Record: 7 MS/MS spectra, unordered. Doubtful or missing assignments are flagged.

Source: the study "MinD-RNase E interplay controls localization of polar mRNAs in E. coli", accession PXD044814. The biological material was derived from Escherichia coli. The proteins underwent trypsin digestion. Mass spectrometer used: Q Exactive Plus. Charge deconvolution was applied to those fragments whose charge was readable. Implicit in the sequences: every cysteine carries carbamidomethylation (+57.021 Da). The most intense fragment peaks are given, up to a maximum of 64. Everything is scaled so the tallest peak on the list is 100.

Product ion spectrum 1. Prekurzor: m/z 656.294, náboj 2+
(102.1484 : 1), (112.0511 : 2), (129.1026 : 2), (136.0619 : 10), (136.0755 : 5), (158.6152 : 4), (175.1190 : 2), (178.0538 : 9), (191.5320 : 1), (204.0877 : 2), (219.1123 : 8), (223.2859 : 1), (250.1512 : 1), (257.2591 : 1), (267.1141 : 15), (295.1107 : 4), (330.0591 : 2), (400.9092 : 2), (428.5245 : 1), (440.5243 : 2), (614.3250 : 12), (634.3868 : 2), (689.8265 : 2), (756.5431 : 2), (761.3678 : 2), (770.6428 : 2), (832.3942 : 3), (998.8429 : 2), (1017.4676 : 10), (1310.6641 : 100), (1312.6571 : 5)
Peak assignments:
175.1190 → y1 +R
614.3250 → y6
761.3678 → y7 +M[Oxidation]
832.3942 → y8 +A
1017.4676 → y10 +AN
295.1107 → b2 +YM
267.1141 → a2
136.0755 → immonium Y
Assignment: YMANAM[Oxidation]GPEGVR (good, 90%)
Observed mass: 1310.573 Da | Order taken from the database: Y1-M2, A3-N4, G7-V11

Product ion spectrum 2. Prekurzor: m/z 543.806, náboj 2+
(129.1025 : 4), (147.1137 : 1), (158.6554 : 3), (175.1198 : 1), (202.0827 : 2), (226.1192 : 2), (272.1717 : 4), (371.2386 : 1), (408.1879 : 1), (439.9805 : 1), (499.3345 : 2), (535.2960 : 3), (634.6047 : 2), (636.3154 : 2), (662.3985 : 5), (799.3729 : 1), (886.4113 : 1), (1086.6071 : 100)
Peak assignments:
175.1198 → y1 +R
272.1717 → y2 +P
371.2386 → y3 +V
499.3345 → y4 +K
662.3985 → y5 +Y
408.1879 → b4-NH3
535.2960 → precursor-NH3++
1086.6071 → precursor
Assignment: [Gln->pyro-Glu]-QANKYKVPR (good, 90%)
Observed mass: 1085.597 Da | Order taken from the database: Q1-K4

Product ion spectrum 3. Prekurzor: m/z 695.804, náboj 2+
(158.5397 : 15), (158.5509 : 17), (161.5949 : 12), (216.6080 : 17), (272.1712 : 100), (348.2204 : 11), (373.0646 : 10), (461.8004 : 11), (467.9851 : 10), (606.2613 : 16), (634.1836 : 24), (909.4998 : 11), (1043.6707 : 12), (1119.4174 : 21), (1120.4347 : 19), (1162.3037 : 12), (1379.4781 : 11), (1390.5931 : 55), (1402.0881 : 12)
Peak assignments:
272.1712 → y2 +PR
1119.4174 → b9
1390.5931 → precursor
Assignment: EMRDQSQEDPR (tentative, 60%)
Observed mass: 1389.593 Da

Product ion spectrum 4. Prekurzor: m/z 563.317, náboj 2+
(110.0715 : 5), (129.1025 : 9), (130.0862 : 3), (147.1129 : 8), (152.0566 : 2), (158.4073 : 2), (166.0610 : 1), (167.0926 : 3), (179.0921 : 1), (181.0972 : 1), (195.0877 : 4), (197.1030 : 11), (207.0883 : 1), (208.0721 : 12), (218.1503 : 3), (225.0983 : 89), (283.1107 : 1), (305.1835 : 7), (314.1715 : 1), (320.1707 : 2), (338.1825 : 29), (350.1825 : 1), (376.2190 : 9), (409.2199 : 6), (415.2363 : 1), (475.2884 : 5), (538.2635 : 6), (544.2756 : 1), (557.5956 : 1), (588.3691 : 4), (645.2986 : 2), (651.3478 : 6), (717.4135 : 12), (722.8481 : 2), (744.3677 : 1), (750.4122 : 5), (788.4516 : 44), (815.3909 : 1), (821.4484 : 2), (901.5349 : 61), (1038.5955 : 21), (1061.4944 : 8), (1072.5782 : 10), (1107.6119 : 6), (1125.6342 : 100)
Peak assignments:
147.1129 → y1 +K
218.1503 → y2 +A
305.1835 → y3 +S
376.2190 → y4 +A
475.2884 → y5 +V
588.3691 → y6 +L
717.4135 → y7 +E
788.4516 → y8 +A
901.5349 → y9 +L
1038.5955 → y10 +H
225.0983 → b2 +SH
338.1825 → b3 +L
409.2199 → b4 +A
538.2635 → b5 +E
651.3478 → b6 +L
750.4122 → b7 +V
821.4484 → b8 +A
129.1025 → y1-H2O
130.0862 → y1-NH3
207.0883 → b2-H2O
320.1707 → b3-H2O
197.1030 → a2
1125.6342 → precursor
314.1715 → int(LAE)
110.0715 → immonium H
Assignment: SHLAELVASAK (firm, 99%)
Observed mass: 1124.619 Da | Order taken from the database: none

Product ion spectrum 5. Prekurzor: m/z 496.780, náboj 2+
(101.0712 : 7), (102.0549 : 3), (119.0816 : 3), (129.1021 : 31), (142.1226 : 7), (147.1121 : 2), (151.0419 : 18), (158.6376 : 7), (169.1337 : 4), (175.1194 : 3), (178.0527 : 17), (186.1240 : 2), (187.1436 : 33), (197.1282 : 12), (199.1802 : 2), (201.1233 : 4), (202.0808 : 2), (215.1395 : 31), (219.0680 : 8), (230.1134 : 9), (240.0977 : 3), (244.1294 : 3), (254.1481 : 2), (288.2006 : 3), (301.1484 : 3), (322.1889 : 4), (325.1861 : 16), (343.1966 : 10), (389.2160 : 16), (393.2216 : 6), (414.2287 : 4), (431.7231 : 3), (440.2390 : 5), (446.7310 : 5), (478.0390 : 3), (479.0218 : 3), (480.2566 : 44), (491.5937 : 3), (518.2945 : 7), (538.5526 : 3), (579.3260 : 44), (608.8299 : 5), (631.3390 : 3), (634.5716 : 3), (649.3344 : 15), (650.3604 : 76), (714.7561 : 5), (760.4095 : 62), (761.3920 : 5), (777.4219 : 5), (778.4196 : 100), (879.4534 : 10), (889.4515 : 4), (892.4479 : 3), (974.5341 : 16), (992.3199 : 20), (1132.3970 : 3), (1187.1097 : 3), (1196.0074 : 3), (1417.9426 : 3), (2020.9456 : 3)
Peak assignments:
175.1194 → y1 +R
322.1889 → y2 +F
393.2216 → y3 +A
480.2566 → y4 +S
579.3260 → y5 +V
650.3604 → y6 +A
778.4196 → y7 +Q
879.4534 → y8 +T
440.2390 → y8++
215.1395 → b2 +LT
343.1966 → b3 +Q
414.2287 → b4 +A
760.4095 → y7-H2O
761.3920 → y7-NH3
431.7231 → y8-NH3++
197.1282 → b2-H2O
325.1861 → b3-H2O
187.1436 → a2
230.1134 → int(TQ)
301.1484 → int(TQA)
101.0712 → immonium Q
Assignment: LTQAVSAFR (firm, 99%)
Observed mass: 991.545 Da | Order taken from the database: none

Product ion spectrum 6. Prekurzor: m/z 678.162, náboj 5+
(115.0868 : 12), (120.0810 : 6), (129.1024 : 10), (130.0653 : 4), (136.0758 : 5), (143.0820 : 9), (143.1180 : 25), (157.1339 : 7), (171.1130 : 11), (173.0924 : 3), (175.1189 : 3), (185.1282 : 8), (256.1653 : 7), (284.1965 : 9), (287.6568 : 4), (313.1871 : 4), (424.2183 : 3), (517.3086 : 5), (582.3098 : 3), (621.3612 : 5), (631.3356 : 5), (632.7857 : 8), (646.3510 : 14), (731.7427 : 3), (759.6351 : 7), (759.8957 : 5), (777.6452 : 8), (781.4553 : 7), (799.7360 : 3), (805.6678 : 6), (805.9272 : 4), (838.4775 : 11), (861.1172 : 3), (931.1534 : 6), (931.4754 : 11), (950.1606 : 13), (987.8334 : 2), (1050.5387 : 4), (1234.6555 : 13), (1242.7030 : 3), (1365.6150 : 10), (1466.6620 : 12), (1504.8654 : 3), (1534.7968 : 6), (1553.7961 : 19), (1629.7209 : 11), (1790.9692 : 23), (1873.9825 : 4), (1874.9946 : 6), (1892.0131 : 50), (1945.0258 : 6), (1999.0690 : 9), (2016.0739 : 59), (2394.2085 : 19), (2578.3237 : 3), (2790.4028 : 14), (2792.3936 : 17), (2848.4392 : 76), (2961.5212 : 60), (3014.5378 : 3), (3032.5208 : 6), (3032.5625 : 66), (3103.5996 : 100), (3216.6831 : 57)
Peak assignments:
175.1189 → y1 +R
287.6568 → y4++ +ERN
632.7857 → y11++
1365.6150 → y12 +T
1466.6620 → y13 +T
1629.7209 → y14 +Y
2394.2085 → y21
2848.4392 → y26
2961.5212 → y27 +L
3032.5625 → y28 +A
3103.5996 → y29 +A
3216.6831 → y30 +I
171.1130 → b2 +GI
284.1965 → b3 +I
3014.5378 → y28-H2O
143.1180 → a2
115.0868 → int(AA-CO)
143.0820 → int(AA)
157.1339 → int(IA-CO)
173.0924 → int(AT)
185.1282 → int(IA)
256.1653 → int(IAA)
313.1871 → int(KPS)
136.0758 → immonium Y
Assignment: GIIAALGPDGKPSRIVVIYTTGSQATMDERNR (good, 90%)
Observed mass: 3385.774 Da | Order taken from the database: G1-I2, G7-K11, P12-I18, G22-D28, E29-N31

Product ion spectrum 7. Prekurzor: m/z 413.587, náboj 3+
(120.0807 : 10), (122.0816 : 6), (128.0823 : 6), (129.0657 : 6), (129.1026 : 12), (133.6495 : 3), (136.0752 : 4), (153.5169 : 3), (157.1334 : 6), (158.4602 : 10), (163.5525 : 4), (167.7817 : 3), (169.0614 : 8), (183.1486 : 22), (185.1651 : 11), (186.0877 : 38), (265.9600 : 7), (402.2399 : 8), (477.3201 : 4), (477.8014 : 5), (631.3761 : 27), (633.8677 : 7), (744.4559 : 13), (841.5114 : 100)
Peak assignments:
631.3761 → y6
744.4559 → y7 +I
841.5114 → y8 +P
477.8014 → y9++ +L
186.0877 → b2 +GQ
129.1026 → y1-H2O
169.0614 → b2-NH3
Assignment: GQVLPIGGLKEK (good, 90%)
Observed mass: 1237.739 Da | Order taken from the database: G1-Q2, G7-K12